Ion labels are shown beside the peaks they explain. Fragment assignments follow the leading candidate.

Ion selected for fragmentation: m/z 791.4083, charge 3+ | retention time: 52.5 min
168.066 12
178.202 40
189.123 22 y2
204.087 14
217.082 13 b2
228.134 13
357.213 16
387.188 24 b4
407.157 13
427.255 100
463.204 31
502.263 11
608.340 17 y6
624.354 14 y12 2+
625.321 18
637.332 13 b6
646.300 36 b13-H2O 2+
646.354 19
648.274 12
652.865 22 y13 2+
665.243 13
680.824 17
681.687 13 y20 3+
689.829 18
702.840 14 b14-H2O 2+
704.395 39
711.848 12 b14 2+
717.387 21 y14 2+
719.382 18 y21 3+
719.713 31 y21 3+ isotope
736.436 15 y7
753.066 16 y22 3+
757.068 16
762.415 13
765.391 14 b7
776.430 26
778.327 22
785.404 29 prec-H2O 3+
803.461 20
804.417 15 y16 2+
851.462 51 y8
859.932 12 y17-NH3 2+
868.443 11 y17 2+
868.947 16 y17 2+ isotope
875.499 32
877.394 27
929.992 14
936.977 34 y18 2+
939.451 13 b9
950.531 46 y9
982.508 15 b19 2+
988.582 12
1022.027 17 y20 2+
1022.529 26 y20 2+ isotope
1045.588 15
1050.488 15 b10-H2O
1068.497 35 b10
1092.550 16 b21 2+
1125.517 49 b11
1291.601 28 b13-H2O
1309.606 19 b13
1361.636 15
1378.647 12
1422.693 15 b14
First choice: DTLGLHQSSEGPSLVDKAKGYLG
Confidence: very high, 99%
Mods: none
Elemental formula: C103H166N28O36
Backbone bonds with an ion: 17 of 22
From protein: Uncharacterized protein (LOC112275912, A0A2K1IJ93)
Protein positions: 309-331
Taxon: Physcomitrium patens
Neutral mass: 2371.203 Da

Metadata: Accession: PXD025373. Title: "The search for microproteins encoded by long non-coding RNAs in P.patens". The sample was taken from Physcomitrium patens. Proteolytic digestion was not part of the sample preparation. Fragmentation: HCD; instrument: Q Exactive HF.